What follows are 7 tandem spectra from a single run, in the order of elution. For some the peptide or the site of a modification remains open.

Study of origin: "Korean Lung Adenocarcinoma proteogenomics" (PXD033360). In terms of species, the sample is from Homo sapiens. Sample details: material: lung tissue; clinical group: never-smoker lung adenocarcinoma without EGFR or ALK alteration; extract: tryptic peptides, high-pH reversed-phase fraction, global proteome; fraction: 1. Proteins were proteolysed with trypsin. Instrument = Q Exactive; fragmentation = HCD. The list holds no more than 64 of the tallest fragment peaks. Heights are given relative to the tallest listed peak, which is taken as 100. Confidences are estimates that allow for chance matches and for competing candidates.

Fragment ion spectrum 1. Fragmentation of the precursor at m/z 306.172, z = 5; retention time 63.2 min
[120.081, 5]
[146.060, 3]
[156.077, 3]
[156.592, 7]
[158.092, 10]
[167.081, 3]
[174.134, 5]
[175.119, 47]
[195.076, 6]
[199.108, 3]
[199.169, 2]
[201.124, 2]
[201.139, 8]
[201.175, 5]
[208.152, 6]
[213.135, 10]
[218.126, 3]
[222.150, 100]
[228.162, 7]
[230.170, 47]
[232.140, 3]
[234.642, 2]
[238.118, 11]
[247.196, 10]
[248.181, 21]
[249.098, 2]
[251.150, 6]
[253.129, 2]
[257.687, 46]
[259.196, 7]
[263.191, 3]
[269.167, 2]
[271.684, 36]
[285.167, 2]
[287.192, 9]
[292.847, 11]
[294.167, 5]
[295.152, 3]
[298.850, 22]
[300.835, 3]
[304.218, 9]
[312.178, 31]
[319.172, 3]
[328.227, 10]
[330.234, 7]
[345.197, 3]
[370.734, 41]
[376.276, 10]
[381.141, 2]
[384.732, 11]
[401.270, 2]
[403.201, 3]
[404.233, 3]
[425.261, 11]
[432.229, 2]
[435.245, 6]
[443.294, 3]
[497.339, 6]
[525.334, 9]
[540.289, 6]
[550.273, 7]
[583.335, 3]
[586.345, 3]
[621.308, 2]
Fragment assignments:
| m/z | ion |
|---|---|
| 175.119 | y(1) |
| 312.178 | y(2) |
| 156.592 | y(2)^2 |
| 425.261 | y(3) |
| 213.135 | y(3)^2 |
| 540.289 | y(4) |
| 287.192 | b(1) |
| 443.294 | b(2) |
| 222.150 | b(2)^2 |
| 271.684 | b(3)^2 |
| 384.732 | b(5)^2 |
| 158.092 | y(1)-NH3 |
| 294.167 | y(2)-H2O |
| 295.152 | y(2)-NH3 |
| 525.334 | b(3)-NH3 |
| 259.196 | a(1) |
| 251.150 | internal LH |
| 230.170 | cleaved tag |
Peptide: [TMT6plex]-GRVPEM[Oxidation]ADLHR picked at isotope +1, strong, 90%
Formula: C61[13C]4H109N20[15N]O19S | Stretches of unproven order: P4-E5, M6-A7

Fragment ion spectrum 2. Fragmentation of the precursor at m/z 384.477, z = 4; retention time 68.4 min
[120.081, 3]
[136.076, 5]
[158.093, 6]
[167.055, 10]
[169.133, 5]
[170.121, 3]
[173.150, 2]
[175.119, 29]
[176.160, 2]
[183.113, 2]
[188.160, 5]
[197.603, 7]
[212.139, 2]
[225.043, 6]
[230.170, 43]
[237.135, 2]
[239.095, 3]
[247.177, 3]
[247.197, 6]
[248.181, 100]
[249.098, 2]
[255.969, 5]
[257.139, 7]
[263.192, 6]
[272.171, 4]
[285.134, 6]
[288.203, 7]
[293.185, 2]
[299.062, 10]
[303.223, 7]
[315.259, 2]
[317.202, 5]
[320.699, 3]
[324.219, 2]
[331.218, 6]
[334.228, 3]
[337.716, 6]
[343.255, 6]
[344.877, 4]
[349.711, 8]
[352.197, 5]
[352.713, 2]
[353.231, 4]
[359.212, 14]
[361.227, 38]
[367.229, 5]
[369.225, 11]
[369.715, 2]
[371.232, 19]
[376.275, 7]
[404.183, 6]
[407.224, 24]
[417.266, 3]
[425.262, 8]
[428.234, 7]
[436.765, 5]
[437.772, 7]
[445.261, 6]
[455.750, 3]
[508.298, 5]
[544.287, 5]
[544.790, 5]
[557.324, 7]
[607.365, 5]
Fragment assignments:
| m/z | ion |
|---|---|
| 175.119 | y(1) |
| 272.171 | y(2) |
| 369.225 | y(3) |
| 361.227 | y(6)^2 |
| 317.202 | b(1) |
| 445.261 | b(2) |
| 349.711 | b(4)^2 |
| 407.224 | b(5)^2 |
| 455.750 | b(6)^2 |
| 158.093 | y(1)-NH3 |
| 352.197 | y(3)-NH3 |
| 508.298 | y(4)-NH3 |
| 607.365 | y(5)-NH3 |
| 352.713 | y(6)-NH3^2 |
| 428.234 | b(2)-NH3 |
| 417.266 | a(2) |
| 353.231 | internal PVR |
| 230.170 | cleaved tag |
Peptide: [TMT6plex]-SQPRDPVRPPR picked at isotope +1, very strong, 99%
Formula: C63[13C]4H113N22[15N]O18 | Stretches of unproven order: P3-R4, V7-R8

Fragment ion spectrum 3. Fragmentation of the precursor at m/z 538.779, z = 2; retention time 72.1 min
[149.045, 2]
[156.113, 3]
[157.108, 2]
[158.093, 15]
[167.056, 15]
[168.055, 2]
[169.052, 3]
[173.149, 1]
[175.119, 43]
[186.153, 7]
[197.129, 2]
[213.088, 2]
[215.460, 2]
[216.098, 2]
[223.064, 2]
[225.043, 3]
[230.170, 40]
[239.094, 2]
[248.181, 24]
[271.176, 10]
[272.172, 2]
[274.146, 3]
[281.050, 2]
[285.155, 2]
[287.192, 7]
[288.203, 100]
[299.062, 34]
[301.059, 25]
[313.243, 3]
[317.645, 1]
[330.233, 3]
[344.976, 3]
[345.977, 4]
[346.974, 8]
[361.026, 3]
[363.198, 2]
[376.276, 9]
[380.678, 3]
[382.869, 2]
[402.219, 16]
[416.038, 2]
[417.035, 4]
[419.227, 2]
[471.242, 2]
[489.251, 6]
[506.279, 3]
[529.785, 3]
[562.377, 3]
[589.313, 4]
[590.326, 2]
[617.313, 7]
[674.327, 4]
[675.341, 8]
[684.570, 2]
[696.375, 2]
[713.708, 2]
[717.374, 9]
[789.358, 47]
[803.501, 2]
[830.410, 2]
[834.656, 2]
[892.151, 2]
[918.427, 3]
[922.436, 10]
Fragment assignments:
| m/z | ion |
|---|---|
| 175.119 | y(1) |
| 288.203 | y(2) |
| 675.341 | y(6) |
| 287.192 | b(1) |
| 402.219 | b(2) |
| 489.251 | b(3) |
| 617.313 | b(4) |
| 674.327 | b(5) |
| 789.358 | b(6) |
| 157.108 | y(1)-H2O |
| 158.093 | y(1)-NH3 |
| 271.176 | y(2)-NH3 |
| 471.242 | b(3)-H2O |
| 589.313 | a(4) |
| 216.098 | internal SQ |
| 230.170 | cleaved tag |
Peptide: [TMT6plex]-GDSQGDLR, very strong, 99%
Formula: C40[13C]4H74N13[15N]O17 | Stretches of unproven order: none

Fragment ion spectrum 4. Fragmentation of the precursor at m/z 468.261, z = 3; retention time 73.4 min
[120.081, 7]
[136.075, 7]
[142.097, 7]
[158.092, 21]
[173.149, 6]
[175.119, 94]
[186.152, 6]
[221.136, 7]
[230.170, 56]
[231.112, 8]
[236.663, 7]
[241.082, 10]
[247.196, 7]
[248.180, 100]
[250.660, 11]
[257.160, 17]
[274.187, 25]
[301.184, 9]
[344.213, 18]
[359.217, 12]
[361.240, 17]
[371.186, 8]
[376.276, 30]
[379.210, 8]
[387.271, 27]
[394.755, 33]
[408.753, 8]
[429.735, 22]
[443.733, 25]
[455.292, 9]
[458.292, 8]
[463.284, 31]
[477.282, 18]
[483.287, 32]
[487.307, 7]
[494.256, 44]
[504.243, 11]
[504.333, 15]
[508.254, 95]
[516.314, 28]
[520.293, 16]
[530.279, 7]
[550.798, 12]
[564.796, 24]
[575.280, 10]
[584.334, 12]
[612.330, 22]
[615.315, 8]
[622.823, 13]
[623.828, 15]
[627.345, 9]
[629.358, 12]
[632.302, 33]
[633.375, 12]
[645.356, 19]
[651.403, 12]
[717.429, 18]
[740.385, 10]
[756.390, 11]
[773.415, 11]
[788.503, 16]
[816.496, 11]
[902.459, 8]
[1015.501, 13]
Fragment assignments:
| m/z | ion |
|---|---|
| 175.119 | y(1) |
| 274.187 | y(2) |
| 387.271 | y(3) |
| 516.314 | y(4) |
| 645.356 | y(5) |
| 773.415 | y(6) |
| 902.459 | y(7) |
| 344.213 | b(1) |
| 250.660 | b(2)^2 |
| 629.358 | b(3) |
| 379.210 | b(4)^2 |
| 443.733 | b(5)^2 |
| 1015.501 | b(6) |
| 508.254 | b(6)^2 |
| 564.796 | b(7)^2 |
| 158.092 | y(1)-NH3 |
| 257.160 | y(2)-NH3 |
| 627.345 | y(5)-H2O |
| 756.390 | y(6)-NH3 |
| 483.287 | b(2)-NH3 |
| 612.330 | b(3)-NH3 |
| 740.385 | b(4)-NH3 |
| 230.170 | cleaved tag |
Peptide: [TMT6plex]-NREQEEIVR picked at isotope +1, very strong, 99%
Formula: C55[13C]4H101N18[15N]O20 | Stretches of unproven order: none

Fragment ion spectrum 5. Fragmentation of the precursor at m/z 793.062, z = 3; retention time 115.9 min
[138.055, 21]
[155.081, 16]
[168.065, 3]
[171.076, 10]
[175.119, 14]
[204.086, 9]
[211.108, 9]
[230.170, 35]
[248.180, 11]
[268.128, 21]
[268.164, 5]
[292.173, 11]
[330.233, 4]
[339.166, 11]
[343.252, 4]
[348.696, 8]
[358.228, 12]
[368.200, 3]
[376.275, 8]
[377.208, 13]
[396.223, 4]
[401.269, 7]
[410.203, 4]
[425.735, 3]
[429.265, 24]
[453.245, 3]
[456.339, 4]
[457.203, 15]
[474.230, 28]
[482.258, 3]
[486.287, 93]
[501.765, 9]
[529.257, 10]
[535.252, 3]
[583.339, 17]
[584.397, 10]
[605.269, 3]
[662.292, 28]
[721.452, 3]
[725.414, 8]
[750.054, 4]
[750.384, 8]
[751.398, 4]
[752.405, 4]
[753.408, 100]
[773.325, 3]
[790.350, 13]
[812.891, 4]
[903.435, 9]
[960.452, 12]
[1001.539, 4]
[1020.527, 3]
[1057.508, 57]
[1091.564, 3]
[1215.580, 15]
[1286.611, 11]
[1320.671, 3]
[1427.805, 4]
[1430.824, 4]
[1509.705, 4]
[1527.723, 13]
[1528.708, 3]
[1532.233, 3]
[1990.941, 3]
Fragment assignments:
| m/z | ion |
|---|---|
| 175.119 | y(1) |
| 474.230 | y(4) |
| 605.269 | y(5) |
| 662.292 | y(6) |
| 790.350 | y(7) |
| 903.435 | y(8) |
| 960.452 | y(9) |
| 1057.508 | y(10) |
| 529.257 | y(10)^2 |
| 1215.580 | y(12) |
| 1286.611 | y(13) |
| 1527.723 | y(16) |
| 812.891 | y(17)^2 |
| 358.228 | b(2) |
| 429.265 | b(3) |
| 486.287 | b(4) |
| 583.339 | b(5) |
| 753.408 | b(7) |
| 1020.527 | b(10) |
| 1091.564 | b(11) |
| 1320.671 | b(14) |
| 457.203 | y(4)-NH3 |
| 773.325 | y(7)-NH3 |
| 1509.705 | y(16)-H2O |
| 330.233 | a(2) |
| 401.269 | a(3) |
| 725.414 | a(7) |
| 155.081 | internal GP |
| 171.076 | internal P[Oxidation]G |
| 211.108 | internal PP[Oxidation] |
| 268.128 | internal GPP[Oxidation] |
| 268.164 | internal PGL |
| 339.166 | internal AGPP[Oxidation] |
| 396.223 | internal PGLQ |
| 410.203 | internal PP[Oxidation]GAA |
| 453.245 | internal PGLQG |
| 535.252 | internal PP[Oxidation]GPP[Oxidation]G |
| 230.170 | cleaved tag |
Peptide: [TMT6plex]-GAAGPP[Oxidation]GPP[Oxidation]GAAGTPGLQGMP[Oxidation]GER, moderate, 75%

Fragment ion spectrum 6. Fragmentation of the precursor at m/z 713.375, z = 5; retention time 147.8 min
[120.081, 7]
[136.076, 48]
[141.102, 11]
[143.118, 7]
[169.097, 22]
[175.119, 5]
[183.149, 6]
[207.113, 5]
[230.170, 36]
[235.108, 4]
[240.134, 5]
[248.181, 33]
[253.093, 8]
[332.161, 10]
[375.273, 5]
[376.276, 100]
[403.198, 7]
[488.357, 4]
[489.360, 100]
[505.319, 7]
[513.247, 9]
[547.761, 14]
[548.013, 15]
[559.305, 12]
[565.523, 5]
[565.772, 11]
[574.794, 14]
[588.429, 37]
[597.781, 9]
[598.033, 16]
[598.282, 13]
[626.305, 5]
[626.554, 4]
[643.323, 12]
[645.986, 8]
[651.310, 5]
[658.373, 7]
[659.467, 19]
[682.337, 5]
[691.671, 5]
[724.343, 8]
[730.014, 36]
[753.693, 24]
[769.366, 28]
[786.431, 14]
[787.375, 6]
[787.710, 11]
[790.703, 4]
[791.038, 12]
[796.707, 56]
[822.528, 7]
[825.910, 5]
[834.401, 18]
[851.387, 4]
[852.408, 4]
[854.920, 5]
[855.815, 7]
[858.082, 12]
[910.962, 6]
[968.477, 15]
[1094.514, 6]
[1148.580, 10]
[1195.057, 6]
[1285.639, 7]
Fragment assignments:
| m/z | ion |
|---|---|
| 376.276 | y(1) |
| 489.360 | y(2) |
| 588.429 | y(3) |
| 659.467 | y(4) |
| 822.528 | y(5) |
| 1148.580 | b(7) |
| 574.794 | b(7)^2 |
| 1285.639 | b(8) |
| 643.323 | b(8)^2 |
| 769.366 | b(10)^2 |
| 513.247 | b(10)^3 |
| 825.910 | b(11)^2 |
| 910.962 | b(13)^2 |
| 968.477 | b(14)^2 |
| 645.986 | b(14)^3 |
| 691.671 | b(15)^3 |
| 1094.514 | b(16)^2 |
| 730.014 | b(16)^3 |
| 753.693 | b(17)^3 |
| 796.707 | b(18)^3 |
| 834.401 | b(19)^3 |
| 858.082 | b(20)^3 |
| 141.102 | internal AP-CO |
| 169.097 | internal AP |
| 207.113 | internal AY-CO |
| 235.108 | internal AY |
| 240.134 | internal APA |
| 253.093 | internal HD |
| 332.161 | internal PAY |
| 403.198 | internal APAY |
| 120.081 | imm F |
| 136.076 | imm Y |
| 230.170 | cleaved tag |
Peptide: [TMT6plex]-FRDEELEHHDIGLDHDAELAPAYAVLK[TMT6plex] picked at isotope +1, very strong, 99%
Formula: C154[13C]8H247N39[15N]2O49 | Stretches of unproven order: F1-E7, H9-D10, G12-L13, P21-A22

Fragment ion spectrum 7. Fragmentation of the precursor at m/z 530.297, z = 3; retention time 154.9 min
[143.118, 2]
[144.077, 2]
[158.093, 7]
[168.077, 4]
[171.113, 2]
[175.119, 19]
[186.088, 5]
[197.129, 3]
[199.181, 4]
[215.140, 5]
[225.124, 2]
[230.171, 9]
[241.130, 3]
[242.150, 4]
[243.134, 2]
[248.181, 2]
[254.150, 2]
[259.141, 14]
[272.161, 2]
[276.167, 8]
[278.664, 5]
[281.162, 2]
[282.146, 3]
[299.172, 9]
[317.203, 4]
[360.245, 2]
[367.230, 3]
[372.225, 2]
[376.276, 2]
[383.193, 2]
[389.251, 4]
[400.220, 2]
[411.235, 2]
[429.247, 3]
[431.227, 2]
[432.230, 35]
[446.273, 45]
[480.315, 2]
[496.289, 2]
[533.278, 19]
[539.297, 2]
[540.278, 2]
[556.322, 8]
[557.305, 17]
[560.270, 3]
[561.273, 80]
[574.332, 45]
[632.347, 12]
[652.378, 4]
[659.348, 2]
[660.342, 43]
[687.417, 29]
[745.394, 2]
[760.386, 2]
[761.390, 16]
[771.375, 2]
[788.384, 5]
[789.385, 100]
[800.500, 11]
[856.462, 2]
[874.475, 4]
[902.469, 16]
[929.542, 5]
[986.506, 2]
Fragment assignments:
| m/z | ion |
|---|---|
| 175.119 | y(1) |
| 276.167 | y(2) |
| 389.251 | y(3) |
| 446.273 | y(4) |
| 574.332 | y(5) |
| 687.417 | y(6) |
| 800.500 | y(7) |
| 929.542 | y(8) |
| 317.203 | b(1) |
| 432.230 | b(2) |
| 561.273 | b(3) |
| 660.342 | b(4) |
| 789.385 | b(5) |
| 902.469 | b(6) |
| 158.093 | y(1)-NH3 |
| 259.141 | y(2)-NH3 |
| 372.225 | y(3)-NH3 |
| 429.247 | y(4)-NH3 |
| 556.322 | y(5)-H2O |
| 557.305 | y(5)-NH3 |
| 278.664 | y(5)-H2O^2 |
| 771.375 | b(5)-H2O |
| 533.278 | a(3) |
| 632.347 | a(4) |
| 761.390 | a(5) |
| 874.475 | a(6) |
| 143.118 | internal GL-CO |
| 171.113 | internal GL |
| 186.088 | internal QG |
| 197.129 | internal LT-H2O |
| 215.140 | internal LT |
| 225.124 | internal EI-H2O |
| 242.150 | internal IQ |
| 243.134 | internal EI |
| 254.150 | internal GLT-H2O |
| 272.161 | internal GLT |
| 299.172 | internal IQG |
| 400.220 | internal QGLT |
| 230.171 | cleaved tag |
Peptide: [TMT6plex]-SDEVEIIQGLTR, very strong, 99%
Formula: C65[13C]4H118N17[15N]O24 | Stretches of unproven order: none